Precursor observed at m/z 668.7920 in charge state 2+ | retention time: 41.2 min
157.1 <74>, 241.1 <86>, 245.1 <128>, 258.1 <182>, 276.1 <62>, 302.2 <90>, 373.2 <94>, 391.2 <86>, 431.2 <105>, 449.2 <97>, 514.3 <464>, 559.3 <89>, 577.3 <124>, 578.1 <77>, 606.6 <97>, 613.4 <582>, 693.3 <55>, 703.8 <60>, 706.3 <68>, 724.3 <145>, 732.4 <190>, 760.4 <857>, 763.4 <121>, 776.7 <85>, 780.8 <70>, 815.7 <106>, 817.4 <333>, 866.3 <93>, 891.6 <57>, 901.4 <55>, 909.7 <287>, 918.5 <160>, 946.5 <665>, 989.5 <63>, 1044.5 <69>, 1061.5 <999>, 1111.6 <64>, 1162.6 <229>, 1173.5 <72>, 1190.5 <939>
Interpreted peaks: 276.1 -> y2, 391.2 -> y3, 577.3 -> y5, 724.3 -> y6, 514.3 -> b4, 613.4 -> b5, 760.4 -> b6, 817.4 -> b7, 946.5 -> b8, 1061.5 -> b9, 1190.5 -> b10, 258.1 -> y2-H2O, 373.2 -> y3-H2O, 559.3 -> y5-H2O, 706.3 -> y6-H2O, 1044.5 -> b9-NH3, 1173.5 -> b10-NH3, 732.4 -> a6, 918.5 -> a8, 1162.6 -> a10 or y10-H2O
Best match: RQNDVFGEDEQ
Assignment confidence: secure, 99%
Theoretical neutral mass: 1335.5691 Da | Error: +0.2 ppm | Share of listed intensity explained: 77% | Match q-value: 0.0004 | Protein: Rab GDP dissociation inhibitor (GDI1, A0A6J0TM46) | Location: 437-447 | Species: Pogona vitticeps

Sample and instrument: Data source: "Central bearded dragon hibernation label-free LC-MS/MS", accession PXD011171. organism=Pogona vitticeps. Proteins were cut into peptides with trypsin. Spectrometer: Orbitrap Fusion Lumos. Low-resolution MS/MS; allow 0.5 m/z on fragment masses.